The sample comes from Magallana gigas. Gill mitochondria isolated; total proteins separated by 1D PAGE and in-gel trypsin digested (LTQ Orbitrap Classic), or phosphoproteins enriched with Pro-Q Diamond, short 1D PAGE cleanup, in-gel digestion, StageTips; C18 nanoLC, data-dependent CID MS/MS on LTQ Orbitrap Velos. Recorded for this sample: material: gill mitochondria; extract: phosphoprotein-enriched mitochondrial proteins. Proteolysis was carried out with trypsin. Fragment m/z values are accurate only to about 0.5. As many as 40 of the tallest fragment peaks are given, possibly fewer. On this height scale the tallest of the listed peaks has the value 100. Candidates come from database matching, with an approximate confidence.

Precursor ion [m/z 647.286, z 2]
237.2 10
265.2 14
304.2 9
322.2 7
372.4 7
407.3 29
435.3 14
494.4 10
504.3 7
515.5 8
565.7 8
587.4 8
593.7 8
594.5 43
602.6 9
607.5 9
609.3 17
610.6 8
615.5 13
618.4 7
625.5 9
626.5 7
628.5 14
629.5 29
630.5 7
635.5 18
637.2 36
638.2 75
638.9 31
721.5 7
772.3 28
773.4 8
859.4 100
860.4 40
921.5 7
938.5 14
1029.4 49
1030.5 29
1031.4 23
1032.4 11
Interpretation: YTGISYDEAM[+15.9949]K
Confidence in the match: confident, 99%
Elemental formula: C56H84N12O21S
Calculated mass: 1292.5595 Da
Cleavages seen: 7 of 10
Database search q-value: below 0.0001
Fragment ions: y4 = 494.4; y5 = 609.3; y6 = 772.3; y7 = 859.4; y9 = 1029.4; y9^2 = 515.5; y10^2 = 565.7; b2 = 265.2; b3 = 322.2; b4 = 435.3; b3-H2O = 304.2; b5-H2O = 504.3; a2 = 237.2; a4 = 407.3; precursor-H2O^2 = 638.2; y6 iso1 = 773.4; y7 iso1 = 860.4; y9 iso1 = 1030.5